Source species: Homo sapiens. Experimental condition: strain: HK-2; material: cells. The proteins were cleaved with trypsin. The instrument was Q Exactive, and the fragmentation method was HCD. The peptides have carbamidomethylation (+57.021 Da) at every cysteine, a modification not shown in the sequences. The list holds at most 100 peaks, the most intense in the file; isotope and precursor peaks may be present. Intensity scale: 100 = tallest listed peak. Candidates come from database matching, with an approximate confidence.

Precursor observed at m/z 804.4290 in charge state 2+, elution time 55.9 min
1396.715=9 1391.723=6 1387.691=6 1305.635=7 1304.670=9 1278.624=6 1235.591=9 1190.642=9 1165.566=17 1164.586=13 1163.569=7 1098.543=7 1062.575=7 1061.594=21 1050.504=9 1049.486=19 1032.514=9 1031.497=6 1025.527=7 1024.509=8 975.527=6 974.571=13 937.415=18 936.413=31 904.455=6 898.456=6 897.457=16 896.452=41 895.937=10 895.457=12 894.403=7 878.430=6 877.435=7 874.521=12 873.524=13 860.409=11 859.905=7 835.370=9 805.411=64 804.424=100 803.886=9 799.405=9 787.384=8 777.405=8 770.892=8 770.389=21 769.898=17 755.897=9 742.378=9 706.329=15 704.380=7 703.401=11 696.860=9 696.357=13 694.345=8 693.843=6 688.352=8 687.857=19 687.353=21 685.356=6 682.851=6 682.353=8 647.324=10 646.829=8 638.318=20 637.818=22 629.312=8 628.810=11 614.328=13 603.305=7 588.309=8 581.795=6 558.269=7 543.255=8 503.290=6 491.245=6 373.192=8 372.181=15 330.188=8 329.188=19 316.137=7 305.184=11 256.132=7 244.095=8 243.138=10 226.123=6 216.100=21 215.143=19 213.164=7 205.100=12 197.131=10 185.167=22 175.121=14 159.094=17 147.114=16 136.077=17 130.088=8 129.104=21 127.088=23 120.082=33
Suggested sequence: FGVNESTGLSLEQVK (fairly confident, 90%)
Formula: C70H114N18O25; Monoisotopic mass: 1606.8203 Da; Error: +14.4 ppm; Cleavages seen: 9 of 14; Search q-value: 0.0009; Source protein: Sarcoplasmic/endoplasmic reticulum calcium ATPase 2 (ATP2A2, P16615); Location: 16-30; Taxon: Homo sapiens; Neutral mass: 1606.843 Da
Fragment matches:
mz,ion
147.11,y1 +K
503.29,y4 +EQV
703.40,y6 +SL
873.52,y8 +GL
974.57,y9 +T
1061.59,y10 +S
1190.64,y11 +E
1304.67,y12 +N
205.10,b2 +FG
129.10,y1-H2O
130.09,y1-NH3
804.42,parent(2+)
120.08,immonium F
874.52,y8 13C